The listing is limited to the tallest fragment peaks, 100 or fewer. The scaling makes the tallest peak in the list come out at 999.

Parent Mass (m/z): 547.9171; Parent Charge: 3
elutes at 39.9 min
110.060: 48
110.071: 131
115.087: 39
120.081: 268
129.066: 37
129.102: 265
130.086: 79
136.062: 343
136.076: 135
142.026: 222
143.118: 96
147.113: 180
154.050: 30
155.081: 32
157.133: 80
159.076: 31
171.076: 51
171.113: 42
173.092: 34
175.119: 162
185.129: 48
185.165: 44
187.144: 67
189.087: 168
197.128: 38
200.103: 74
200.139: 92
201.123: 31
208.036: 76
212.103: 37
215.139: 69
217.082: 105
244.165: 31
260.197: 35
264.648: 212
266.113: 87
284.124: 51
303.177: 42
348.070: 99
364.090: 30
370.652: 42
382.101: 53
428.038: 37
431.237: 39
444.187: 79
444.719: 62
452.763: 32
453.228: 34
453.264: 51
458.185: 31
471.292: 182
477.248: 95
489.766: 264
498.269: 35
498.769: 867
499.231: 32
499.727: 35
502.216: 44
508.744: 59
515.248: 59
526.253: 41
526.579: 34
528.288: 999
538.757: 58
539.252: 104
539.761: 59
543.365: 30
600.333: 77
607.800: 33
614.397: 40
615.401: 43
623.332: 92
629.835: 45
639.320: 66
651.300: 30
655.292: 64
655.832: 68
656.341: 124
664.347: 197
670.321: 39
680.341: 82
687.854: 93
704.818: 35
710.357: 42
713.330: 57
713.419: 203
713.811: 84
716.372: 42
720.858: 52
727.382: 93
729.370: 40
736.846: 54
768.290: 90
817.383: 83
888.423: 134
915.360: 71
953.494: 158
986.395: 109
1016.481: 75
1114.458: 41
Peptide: SES(ph)DRLFAQPQQR, very high, 99%
Mods: phosphorylation on S3; Error: -0.8 ppm; Share of listed intensity explained: 35%; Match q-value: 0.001; From protein: Carboxy-S-adenosyl-L-methionine synthase (cmoA, Q9I5G3); Protein positions: 2-14; Species: Pseudomonas aeruginosa; Order taken from the database: S1-E2, D4-L6
Fragment annotation: 120.081 is imm F; 175.119 is y1; 189.087 is a2; 217.082 is b2; 264.648 is y4^2+; 303.177 is y2; 431.237 is y3; 444.719 is b8-H3PO4^2+; 458.185 is b7^2+; 508.744 is b9-H3PO4^2+; 528.288 is y4; 629.835 is y10^2+; 639.320 is y5-NH3; 656.341 is y5; 664.347 is y11-H3PO4^2+; 670.321 is b6-H3PO4; 704.818 is y11-NH3^2+; 710.357 is y6-NH3; 713.330 is y11^2+; 727.382 is y6; 768.290 is b6; 817.383 is b7-H3PO4; 888.423 is b8-H3PO4; 915.360 is b7; 986.395 is b8; 1016.481 is b9-H3PO4; 1114.458 is b9

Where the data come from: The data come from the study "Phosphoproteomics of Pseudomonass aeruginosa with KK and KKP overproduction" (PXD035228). The sample is from Pseudomonas aeruginosa PAO1. Sample details: strain: PAO1; genotype: overexpression of pfkA-pfkB-pfpC (KKP) from pHERD20T; treatment: L-arabinose induction; medium: LB with ampicillin. Digestion enzyme: trypsin. Instrument used: Q Exactive HF. Fragmentation used: HCD.